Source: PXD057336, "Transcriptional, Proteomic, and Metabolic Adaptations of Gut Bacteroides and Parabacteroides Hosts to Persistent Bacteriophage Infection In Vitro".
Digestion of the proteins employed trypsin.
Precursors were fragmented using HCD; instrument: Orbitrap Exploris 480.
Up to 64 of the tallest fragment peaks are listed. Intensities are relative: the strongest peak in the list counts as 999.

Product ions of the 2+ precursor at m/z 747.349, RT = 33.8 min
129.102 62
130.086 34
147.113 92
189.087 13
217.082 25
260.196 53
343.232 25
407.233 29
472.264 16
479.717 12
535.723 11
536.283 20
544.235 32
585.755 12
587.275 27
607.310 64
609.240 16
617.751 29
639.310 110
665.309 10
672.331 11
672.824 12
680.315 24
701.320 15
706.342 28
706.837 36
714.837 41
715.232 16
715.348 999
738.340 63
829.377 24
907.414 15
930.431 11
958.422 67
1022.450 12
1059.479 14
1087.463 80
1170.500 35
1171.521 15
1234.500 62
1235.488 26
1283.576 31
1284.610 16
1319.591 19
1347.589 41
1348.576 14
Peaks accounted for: 147.113 = y1; 260.196 = y2; 407.233 = y3; 665.309 = y5; 907.414 = y7; 1022.450 = y8; 639.310 = y10^2; 217.082 = b2; 587.275 = b5; 701.320 = b6; 829.377 = b7; 958.422 = b8; 479.717 = b8^2; 1087.463 = b9; 544.235 = b9^2; 1234.500 = b10; 617.751 = b10^2; 1347.589 = b11; 129.102 = y1-H2O; 130.086 = y1-NH3; 343.232 = y3-CH4SO; 607.310 = y10-CH4SO^2; 535.723 = b9-NH3^2; 1170.500 = b10-CH4SO; 609.240 = b10-NH3^2; 1283.576 = b11-CH4SO; 189.087 = a2; 930.431 = a8; 1319.591 = a11; 715.348 = precursor-CH4SO^2; 738.340 = precursor-H2O^2
Peptide call: SEVRDNQEEM(+15.99)LK - very strong
Mods: oxidation on M10
Chemical formula: C59H100N18O25S
Calculated mass: 1492.6828 Da
Intensity explained: 88%
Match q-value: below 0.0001
Precursor neutral mass: 1492.683 Da
Residues whose order the peaks leave open: S1-E2, V3-R4